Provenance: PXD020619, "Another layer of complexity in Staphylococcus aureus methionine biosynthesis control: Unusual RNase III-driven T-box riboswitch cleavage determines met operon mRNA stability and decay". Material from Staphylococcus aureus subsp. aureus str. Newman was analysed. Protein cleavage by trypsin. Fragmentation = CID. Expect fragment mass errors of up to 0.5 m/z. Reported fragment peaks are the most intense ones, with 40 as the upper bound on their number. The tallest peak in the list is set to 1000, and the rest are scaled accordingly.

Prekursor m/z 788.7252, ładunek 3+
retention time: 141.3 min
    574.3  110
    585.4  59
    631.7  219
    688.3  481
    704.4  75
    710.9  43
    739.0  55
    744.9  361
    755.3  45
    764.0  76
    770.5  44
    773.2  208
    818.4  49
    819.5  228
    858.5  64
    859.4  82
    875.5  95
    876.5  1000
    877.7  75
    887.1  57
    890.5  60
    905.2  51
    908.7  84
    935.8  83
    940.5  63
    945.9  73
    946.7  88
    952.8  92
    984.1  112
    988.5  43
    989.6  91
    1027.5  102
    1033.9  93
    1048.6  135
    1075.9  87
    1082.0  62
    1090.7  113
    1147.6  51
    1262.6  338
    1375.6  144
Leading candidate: ALGFSSDQEIVDLLGDNEYLR[+10.0083]
Confidence: near certain, 99%
Modifications: a heavy SILAC label on R21; Formula: C97[13C]6H160N22[15N]4O37; Matched intensity: 69%; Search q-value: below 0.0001; Source protein: DNA-directed RNA polymerase subunit beta (rpoB, A6QEJ4); Residues: 198-218; Observed mass: 2363.154 Da
Labelled peaks:
y5	704.4
y6	819.5
y7	876.5
y8	989.6
y17(2+)	988.5
b10	1048.6
b11	1147.6
b11(2+)	574.3
b12	1262.6
b12(2+)	631.7
b13	1375.6
b13(2+)	688.3
b14(2+)	744.9
b18(2+)	952.8
b19(2+)	1033.9
y7-18	858.5
y7-17	859.4
y19(2+) or b20(2+)	1090.7